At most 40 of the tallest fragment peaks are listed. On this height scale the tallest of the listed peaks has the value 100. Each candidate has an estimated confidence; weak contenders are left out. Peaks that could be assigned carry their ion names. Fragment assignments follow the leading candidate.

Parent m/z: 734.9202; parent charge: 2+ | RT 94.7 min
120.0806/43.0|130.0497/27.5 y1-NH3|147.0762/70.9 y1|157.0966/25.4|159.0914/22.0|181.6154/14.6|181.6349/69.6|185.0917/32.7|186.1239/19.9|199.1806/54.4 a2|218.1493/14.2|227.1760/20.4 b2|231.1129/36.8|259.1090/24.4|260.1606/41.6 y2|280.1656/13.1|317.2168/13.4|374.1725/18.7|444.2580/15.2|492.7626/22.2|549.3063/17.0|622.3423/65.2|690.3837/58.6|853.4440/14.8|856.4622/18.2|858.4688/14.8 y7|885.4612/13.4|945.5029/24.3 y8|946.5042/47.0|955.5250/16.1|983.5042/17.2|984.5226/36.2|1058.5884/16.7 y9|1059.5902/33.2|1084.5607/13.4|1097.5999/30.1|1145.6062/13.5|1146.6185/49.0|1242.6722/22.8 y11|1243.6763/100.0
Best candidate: ILPSLSDDRLVIQ
How sure: 99%
PTMs: none; Chemical formula: C65H113N17O21; Precursor error: -2.6 ppm; Bonds covered: 6 of 12; From protein: Serine/threonine-protein kinase VIK (VIK, Q9XI87); Taxon: Arabidopsis thaliana; Peptide ends: one end was not made by the enzyme

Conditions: Sample species: Arabidopsis thaliana. Sample conditions: genotype: DCS1 overexpression (YFP tag); treatment: immunoprecipitation bait DCS1 (YFP tag). Digest: trypsin. Acquisition details: instrument Orbitrap Fusion, fragmentation HCD.